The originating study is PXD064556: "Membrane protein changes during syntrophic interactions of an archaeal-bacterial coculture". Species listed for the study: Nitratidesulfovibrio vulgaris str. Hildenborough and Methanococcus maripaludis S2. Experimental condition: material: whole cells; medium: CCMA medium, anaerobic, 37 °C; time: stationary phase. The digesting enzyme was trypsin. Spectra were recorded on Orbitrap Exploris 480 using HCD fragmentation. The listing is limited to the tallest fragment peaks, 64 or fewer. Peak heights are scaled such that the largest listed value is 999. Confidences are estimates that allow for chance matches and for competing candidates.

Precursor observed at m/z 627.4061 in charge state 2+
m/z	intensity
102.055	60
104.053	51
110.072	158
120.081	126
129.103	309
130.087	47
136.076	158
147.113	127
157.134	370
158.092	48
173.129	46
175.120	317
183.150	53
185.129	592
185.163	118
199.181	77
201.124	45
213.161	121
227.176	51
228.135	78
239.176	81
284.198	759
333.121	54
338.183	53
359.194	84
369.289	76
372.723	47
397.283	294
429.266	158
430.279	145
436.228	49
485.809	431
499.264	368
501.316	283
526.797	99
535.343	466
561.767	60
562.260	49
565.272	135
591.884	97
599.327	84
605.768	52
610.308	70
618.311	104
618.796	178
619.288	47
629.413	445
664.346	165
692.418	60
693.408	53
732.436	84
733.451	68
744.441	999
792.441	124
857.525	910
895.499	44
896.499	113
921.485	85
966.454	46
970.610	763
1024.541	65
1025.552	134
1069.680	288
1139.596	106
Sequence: ALVLIDKAGVVR
Probability: 0.99
Not ruled out: none
Elemental formula: C57H104N16O15; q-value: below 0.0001; Protein's organism: Nitratidesulfovibrio vulgaris; Stretches of unproven order: G9-V11
Fragment matches: 157.134 a2; 158.092 y1-NH3; 175.120 y1; 185.129 b2; 199.181 int(LI-CO); 213.161 int(LV); 227.176 int(LI); 228.135 int(AGV); 284.198 b3; 369.289 a4; 372.723 y7^2; 397.283 b4; 429.266 y8^2; 430.279 y4; 485.809 y9^2; 501.316 y5; 535.343 y10^2; 591.884 y11^2; 629.413 y6; 744.441 y7; 857.525 y8; 970.610 y9; 1069.680 y10